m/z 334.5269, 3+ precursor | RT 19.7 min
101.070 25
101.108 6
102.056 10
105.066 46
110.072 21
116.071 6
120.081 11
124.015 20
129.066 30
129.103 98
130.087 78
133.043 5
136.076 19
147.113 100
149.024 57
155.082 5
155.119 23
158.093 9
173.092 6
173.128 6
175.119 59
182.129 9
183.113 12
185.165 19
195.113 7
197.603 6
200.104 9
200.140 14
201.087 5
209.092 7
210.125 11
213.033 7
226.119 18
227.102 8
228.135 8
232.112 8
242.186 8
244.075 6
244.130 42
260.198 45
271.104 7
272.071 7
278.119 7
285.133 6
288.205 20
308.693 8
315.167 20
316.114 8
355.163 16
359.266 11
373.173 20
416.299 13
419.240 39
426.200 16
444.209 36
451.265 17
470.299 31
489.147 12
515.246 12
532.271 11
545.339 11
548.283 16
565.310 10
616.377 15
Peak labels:
mz,ion
101.070,immonium Q
101.108,a1
102.056,immonium E
129.103,y1-H2O
130.087,y1-NH3
147.113,y1
226.119,b2-H2O
227.102,b2-NH3
242.186,y2-H2O
244.130,b2
260.198,y2
316.114,int DEA
355.163,b3-H2O
359.266,y3
373.173,b3
426.200,b4-H2O
444.209,b4
470.299,y4-NH3
515.246,b5
Possible peptides:
* KDEAAQVLK (confidence 0.99)
Modified residues: none
Precursor mass error: +3.5 ppm
Intensity explained: 47%
Cleavages seen: 7 of 8
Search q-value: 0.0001
Source protein: GMP synthase [glutamine-hydrolyzing] (guaA, A0AA87NSI4)
Residues: 258-266
Observed mass: 1000.559 Da
Order not shown by the fragments: K1-D2

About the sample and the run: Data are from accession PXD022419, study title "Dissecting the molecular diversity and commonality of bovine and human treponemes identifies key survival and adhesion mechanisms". The sample: material: cell pellet. Proteolysis was carried out with trypsin. Mass spectrometer: Q Exactive.